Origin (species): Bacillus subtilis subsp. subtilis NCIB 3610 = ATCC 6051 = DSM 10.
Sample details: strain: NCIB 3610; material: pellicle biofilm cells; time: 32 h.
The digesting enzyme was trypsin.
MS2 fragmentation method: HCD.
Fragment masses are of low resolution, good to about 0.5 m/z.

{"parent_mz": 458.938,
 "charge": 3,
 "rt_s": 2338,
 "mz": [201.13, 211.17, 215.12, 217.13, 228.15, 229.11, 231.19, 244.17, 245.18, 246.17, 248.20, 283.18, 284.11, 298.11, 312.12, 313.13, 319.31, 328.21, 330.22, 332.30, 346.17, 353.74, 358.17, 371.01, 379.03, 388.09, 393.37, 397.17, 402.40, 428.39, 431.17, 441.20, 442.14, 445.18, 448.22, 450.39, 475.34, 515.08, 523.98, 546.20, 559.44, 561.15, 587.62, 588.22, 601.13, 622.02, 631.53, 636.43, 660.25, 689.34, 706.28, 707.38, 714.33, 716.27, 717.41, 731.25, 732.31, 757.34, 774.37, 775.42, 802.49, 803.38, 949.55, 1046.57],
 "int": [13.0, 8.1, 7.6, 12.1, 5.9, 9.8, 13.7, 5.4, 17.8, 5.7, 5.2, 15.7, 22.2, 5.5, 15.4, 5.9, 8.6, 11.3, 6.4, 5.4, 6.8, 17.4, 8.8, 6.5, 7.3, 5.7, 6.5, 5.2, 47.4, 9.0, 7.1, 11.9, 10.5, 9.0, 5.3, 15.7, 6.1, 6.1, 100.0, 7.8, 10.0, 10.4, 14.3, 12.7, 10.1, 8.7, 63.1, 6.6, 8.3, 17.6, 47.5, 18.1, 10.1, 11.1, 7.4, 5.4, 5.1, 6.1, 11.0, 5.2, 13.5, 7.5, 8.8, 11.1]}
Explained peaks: 248.20 [y(2)], 448.22 [y(4)], 561.15 [y(5)], 689.34 [y(6)], 802.49 [y(7)], 949.55 [y(8)], 475.34 [y(8) 2+], 1046.57 [y(9)], 523.98 [y(9) 2+], 559.44 [y(10) 2+], 588.22 [y(11) 2+], 631.53 [y(12) 2+], 201.13 [b(2)], 431.17 [y(4)-NH3], 803.38 [y(7) M+1]
What it could be:
  LSGAPFIKIEATK - 99%
Modified residues: none; Elemental formula: C64H107N15O18; Calculated monoisotopic mass: 1373.7919 Da; Matched intensity: 35%; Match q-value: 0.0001; Source protein: ATP-dependent protease ATPase subunit ClpY (clpY, P39778); Protein positions: 75-87; Protein's organism: Bacillus subtilis; Measured neutral mass: 1373.792 Da